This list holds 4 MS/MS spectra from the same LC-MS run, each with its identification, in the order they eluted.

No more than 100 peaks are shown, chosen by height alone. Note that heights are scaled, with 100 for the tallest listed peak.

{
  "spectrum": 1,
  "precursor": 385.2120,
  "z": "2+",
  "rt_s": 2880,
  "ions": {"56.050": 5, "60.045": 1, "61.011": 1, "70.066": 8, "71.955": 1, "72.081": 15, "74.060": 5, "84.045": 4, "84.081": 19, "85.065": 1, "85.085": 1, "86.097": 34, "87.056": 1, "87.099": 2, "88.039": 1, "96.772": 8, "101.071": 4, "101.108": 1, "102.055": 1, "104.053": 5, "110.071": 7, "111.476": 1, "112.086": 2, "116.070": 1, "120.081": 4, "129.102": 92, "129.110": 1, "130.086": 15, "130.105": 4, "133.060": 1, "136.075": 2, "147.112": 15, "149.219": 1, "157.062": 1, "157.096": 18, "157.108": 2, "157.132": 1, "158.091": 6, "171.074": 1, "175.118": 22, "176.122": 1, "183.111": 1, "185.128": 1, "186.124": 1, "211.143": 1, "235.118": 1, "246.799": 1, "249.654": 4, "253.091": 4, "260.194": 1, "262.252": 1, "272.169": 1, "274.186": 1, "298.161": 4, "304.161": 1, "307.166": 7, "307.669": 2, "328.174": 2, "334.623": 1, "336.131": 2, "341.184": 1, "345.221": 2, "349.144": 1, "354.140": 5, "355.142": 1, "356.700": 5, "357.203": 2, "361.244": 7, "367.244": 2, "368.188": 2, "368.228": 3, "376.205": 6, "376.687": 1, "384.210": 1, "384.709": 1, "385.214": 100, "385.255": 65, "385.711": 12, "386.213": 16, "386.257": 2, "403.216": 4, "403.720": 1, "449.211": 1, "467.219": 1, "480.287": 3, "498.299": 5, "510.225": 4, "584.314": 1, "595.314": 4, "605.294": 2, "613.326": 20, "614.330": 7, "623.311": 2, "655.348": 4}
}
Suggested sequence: GVDHTLK (prob. 99%)
Intensity explained: 66%
Fragment assignments: V immonium 72.081 | T immonium 74.060 | K-17 immonium 84.081 | K-17 immonium M+1 85.085 | L/I immonium 86.097 | L/I immonium M+1 87.099 | D immonium 88.039 | K immonium 101.108 | H immonium 110.071 | a2 129.102 | y1-17 130.086 | a2 M+1 130.105 | y1 147.112 | b2 157.096 | y4^2+ 249.654 | int DH 253.091 | y2 260.194 | y5-18^2+ 298.161 | y5^2+ 307.166 | y5^2+ M+1 307.669 | int DHT 354.140 | int DHT M+1 355.142 | y6^2+ 356.700 | y6^2+ M+1 357.203 | y3 361.244 | precursor-18^2+ 376.205 | precursor^2+ 385.214 | int DHTL 467.219 | y4-18 480.287 | y4 498.299 | b5 510.225 | y5-18 595.314 | b6-18 605.294 | y5 613.326 | y5 M+1 614.330 | b6 623.311

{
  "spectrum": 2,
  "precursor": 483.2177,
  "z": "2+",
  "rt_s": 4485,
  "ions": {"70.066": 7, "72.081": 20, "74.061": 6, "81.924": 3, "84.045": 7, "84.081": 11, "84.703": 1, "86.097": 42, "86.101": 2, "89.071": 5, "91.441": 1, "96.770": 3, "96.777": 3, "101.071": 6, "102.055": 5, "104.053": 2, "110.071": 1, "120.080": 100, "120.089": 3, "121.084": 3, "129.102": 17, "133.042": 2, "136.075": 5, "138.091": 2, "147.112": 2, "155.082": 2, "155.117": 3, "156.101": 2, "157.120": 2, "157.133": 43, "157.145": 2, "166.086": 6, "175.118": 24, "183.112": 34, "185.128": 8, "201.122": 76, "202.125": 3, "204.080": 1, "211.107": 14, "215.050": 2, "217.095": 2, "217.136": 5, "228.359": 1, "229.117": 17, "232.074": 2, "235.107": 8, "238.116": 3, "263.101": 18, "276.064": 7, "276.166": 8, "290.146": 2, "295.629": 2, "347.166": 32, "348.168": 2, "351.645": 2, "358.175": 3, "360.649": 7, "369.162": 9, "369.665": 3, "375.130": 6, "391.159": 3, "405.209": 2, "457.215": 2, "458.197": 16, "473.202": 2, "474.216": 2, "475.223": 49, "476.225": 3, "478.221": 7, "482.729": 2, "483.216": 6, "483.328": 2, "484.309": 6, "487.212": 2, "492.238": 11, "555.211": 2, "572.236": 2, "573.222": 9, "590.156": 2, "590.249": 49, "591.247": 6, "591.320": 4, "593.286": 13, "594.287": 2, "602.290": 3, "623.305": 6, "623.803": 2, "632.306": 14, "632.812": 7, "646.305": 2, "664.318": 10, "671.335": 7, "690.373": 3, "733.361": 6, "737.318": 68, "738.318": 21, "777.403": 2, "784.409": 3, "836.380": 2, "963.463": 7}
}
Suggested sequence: EVFDQGDR (prob. 99%)
Intensity explained: 61%
Fragment assignments: V immonium 72.081 | E-18 immonium 84.045 | Q immonium 101.071 | a1 102.055 | F immonium 120.080 | F immonium M+1 121.084 | y1 175.118 | a2 201.122 | a2 M+1 202.125 | b2-18 211.107 | b2 229.117 | int FD-28 235.107 | y4^2+ 238.116 | int FD 263.101 | y2 290.146 | y5^2+ 295.629 | y3 347.166 | y3 M+1 348.168 | b3-18 358.175 | y6-17^2+ 360.649 | y6^2+ 369.162 | y6^2+ M+1 369.665 | int FDQ 391.159 | y4-18 457.215 | y4-17 458.197 | b4-18 473.202 | precursor-18^2+ 474.216 | y4 475.223 | y4 M+1 476.225 | precursor^2+ 483.216 | y5-18 572.236 | y5-17 573.222 | y5 590.249 | y5 M+1 591.247 | y6 737.318 | y6 M+1 738.318 | y7 836.380
Another precursor seems to contribute: AIDGKGEIATSETR/3 at m/z 483.25, with b2 185.128 | y2 276.166 | y3 405.209 | y4 492.238 | y5 593.286 | y6 664.318 | b7 671.335 | y7 777.403 | y9 963.463

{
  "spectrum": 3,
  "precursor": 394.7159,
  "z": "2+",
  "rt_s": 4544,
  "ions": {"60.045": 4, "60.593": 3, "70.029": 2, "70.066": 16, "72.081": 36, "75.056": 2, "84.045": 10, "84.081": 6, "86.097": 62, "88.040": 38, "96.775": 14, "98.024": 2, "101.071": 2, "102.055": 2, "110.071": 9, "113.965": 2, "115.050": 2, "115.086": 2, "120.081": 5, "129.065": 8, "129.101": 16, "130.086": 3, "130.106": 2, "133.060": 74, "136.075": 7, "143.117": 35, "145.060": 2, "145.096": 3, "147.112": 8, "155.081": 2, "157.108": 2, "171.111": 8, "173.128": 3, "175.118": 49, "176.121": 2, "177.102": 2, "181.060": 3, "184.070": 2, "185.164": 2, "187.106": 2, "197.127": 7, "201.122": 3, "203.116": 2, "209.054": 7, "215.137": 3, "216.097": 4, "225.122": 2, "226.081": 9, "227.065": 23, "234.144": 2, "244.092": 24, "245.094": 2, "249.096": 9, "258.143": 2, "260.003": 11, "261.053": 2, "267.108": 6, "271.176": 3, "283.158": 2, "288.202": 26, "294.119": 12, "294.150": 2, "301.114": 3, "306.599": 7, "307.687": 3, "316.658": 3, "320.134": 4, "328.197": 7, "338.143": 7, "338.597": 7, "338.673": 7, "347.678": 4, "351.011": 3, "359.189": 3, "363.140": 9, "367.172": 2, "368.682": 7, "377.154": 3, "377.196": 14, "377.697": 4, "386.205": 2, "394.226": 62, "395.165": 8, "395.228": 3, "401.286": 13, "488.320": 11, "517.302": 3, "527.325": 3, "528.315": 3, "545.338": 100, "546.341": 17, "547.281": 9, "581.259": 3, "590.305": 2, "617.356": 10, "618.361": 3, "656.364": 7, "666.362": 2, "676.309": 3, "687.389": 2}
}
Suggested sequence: DQGSLIR (prob. 98%)
Intensity explained: 45%
Fragment assignments: S immonium 60.045 | Q-17 immonium 84.045 | L/I immonium 86.097 | a1 88.040 | Q immonium 101.071 | int GS 145.060 | y1-18 157.108 | int SL-28 173.128 | y1 175.118 | y1 M+1 176.121 | int SL 201.122 | a2 216.097 | b2-18 226.081 | b2-17 227.065 | b2 244.092 | b2 M+1 245.094 | int GSL 258.143 | y2-17 271.176 | y2 288.202 | b3 301.114 | y6-18^2+ 328.197 | precursor-17^2+ 386.205 | y3 401.286 | y4 488.320 | y5-18 527.325 | y5-17 528.315 | y5 545.338 | y5 M+1 546.341 | y6-17 656.364

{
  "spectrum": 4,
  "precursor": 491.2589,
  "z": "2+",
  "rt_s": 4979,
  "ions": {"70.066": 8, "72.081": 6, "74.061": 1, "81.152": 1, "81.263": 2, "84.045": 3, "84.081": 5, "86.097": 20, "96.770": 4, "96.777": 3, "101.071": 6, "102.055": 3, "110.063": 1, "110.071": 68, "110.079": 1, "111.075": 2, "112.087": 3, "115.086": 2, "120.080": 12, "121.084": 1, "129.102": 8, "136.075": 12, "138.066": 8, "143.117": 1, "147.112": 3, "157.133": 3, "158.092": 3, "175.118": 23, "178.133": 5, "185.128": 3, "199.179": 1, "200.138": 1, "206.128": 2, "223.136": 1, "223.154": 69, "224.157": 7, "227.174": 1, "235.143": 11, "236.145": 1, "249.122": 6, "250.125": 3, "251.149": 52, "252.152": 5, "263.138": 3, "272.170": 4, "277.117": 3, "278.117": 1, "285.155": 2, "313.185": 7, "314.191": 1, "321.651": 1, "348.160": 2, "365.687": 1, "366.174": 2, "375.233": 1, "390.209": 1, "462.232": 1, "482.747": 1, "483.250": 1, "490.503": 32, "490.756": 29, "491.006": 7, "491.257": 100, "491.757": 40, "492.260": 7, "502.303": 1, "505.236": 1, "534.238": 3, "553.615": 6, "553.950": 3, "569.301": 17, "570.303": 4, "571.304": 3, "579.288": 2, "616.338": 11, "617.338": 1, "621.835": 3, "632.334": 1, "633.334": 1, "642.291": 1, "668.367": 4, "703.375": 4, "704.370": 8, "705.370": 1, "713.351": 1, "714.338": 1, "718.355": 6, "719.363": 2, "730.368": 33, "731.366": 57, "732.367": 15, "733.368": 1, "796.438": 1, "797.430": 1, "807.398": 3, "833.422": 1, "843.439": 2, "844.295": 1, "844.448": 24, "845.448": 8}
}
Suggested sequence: HIDNVLDR (prob. 99%)
Intensity explained: 62%
Fragment assignments: V immonium 72.081 | L/I immonium 86.097 | H immonium 110.071 | H immonium M+1 111.075 | R-17 immonium 112.087 | y1-17 158.092 | y1 175.118 | a2 223.154 | a2 M+1 224.157 | b2 251.149 | b2 M+1 252.152 | b3 366.174 | precursor-17^2+ 482.747 | precursor-17^2+ M+1 483.250 | precursor^2+ 491.257 | precursor^2+ M+1 491.757 | precursor^2+ M+2 492.260 | b5 579.288 | y5 616.338 | y5 M+1 617.338 | y6-18 713.351 | y6-17 714.338 | y6 731.366 | y6 M+1 732.367 | y6 M+2 733.368 | b7 807.398 | y7 844.448 | y7 M+1 845.448

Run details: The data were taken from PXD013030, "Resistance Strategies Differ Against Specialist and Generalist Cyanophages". Sample conditions: organism: Synechococcus; treatment: cyanophage infection. Enzyme used for proteolysis: trypsin. Spectra were acquired by HCD fragmentation; the instrument was Q Exactive.